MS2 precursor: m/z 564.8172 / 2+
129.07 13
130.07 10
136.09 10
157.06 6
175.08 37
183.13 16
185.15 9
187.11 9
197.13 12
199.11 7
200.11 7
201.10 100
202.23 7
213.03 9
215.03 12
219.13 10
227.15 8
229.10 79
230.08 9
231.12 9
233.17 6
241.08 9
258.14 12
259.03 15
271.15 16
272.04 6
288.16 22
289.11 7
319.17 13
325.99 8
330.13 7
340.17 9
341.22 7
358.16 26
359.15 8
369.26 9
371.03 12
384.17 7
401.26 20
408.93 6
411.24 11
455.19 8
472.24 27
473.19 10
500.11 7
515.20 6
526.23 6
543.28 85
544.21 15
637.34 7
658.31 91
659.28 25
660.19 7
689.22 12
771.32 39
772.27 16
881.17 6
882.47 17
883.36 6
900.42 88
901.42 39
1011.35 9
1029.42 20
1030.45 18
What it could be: {"VEELEK[Acetyl]ALR": "very strong, 99%"}
Formula: C49H85N13O17 | Explained intensity: 55% | Order not fixed by the main ion series: E5-K6
Fragment matches:
ion	m/z
y1	175.08
y2	288.16
y3	359.15
y5	658.31
y6	771.32
y7	900.42
y8	1029.42
y8²⁺	515.20
b2	229.10
b3	358.16
y1-H2O	157.06
y2-NH3	271.15
y7-H2O	882.47
b3-H2O	340.17
a2	201.10
a3	330.13
y5 iso1	659.28
y6 iso1	772.27
y7 iso1	901.42

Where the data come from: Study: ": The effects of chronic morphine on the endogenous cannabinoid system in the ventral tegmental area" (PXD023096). The sample under study is from Rattus norvegicus. Experimental condition: strain: Sprague Dawley; material: ventral tegmental area tissue; extract: RIPA lysate, SDS-PAGE in-gel trypsin digest. Acquired on Orbitrap Fusion Lumos. Expect fragment mass errors of up to 0.5 m/z.